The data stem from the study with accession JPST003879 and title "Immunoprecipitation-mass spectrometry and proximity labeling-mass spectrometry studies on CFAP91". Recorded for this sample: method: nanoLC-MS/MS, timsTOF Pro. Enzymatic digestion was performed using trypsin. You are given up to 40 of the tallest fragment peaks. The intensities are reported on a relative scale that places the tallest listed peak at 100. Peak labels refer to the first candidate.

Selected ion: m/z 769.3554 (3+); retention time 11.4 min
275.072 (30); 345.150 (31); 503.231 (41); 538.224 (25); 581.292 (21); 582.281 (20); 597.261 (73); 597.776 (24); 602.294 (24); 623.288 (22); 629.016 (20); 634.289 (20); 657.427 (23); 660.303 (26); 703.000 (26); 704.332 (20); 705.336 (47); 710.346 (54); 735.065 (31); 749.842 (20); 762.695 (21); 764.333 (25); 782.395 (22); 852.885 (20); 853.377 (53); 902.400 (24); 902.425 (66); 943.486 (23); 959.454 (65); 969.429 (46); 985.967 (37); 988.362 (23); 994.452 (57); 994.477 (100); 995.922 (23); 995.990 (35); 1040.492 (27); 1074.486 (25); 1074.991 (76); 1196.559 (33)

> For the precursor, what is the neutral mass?
Take the m/z, subtract 1.00728, multiply what remains by 3, and you get 2305.044 Da.

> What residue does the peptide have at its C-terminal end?
It is arginine (R).

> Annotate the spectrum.
ion	m/z
y5	597.261
y6 +L	710.346
y9 +GMA	969.429
y10 +A	1040.492
y12 +GV	1196.559
y14^2 +PN	704.332
y16^2 +C[+57.0215]H	852.885
y17^2 +V	902.425
y19^2 +AI	994.477
y20^2 +C[+57.0215]	1074.486
b4	503.231
b5 +V	602.294
y19-NH3^2	985.967
b12-H2O^2	660.303

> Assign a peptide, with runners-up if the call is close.
1) [+57.0215]-TC[+57.0215]AIVC[+57.0215]HPNGVAGMALSYDGR - fairly high, 85%
2) something unlisted - very low, 15%

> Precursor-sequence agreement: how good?
The error is +1.8 ppm, given a calculated m/z of 769.3540.